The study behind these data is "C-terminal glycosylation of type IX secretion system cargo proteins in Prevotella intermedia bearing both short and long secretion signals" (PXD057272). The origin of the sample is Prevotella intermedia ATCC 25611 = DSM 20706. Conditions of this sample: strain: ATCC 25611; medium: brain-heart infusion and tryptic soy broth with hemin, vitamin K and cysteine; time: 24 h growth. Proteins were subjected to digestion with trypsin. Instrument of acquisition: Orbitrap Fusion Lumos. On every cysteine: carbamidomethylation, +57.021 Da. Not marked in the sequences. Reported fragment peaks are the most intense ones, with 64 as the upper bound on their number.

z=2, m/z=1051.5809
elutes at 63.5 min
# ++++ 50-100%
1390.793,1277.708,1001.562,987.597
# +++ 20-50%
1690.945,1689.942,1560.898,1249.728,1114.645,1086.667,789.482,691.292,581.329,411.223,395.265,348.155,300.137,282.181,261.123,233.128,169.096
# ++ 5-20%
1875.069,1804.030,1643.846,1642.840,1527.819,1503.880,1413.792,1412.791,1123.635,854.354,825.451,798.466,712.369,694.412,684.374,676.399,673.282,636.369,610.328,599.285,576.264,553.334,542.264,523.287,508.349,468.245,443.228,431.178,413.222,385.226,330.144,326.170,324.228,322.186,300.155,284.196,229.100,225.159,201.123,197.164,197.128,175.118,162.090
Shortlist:
1. MPALEGIIYLPDLSLTLSR 99%
Modified residues: none; Calculated mass: 2101.1493 Da; Error: -1.0 ppm; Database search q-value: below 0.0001; Precursor neutral mass: 2101.147 Da; Stretches of unproven order: M1-P2, P11-D12, S14-S18
Assigned peaks: 175.12 [y1], 676.40 [y6], 789.48 [y7], 1001.56 [y9], 1114.65 [y10], 1277.71 [y11], 1390.79 [y12], 1503.88 [y13], 1560.90 [y14], 1689.94 [y15], 229.10 [b2], 300.14 [b3], 413.22 [b4], 542.26 [b5], 599.29 [b6], 712.37 [b7], 825.45 [b8], 385.23 [a4], 684.37 [a7], 169.10 [internal PA], 201.12 [internal LS], 282.18 [internal PAL], 284.20 [internal GII], 300.16 [internal LEG], 326.17 [internal LPD], 411.22 [internal PALE], 468.25 [internal PALEG], 581.33 [internal PALEGI], 1690.95 [y15 M+1]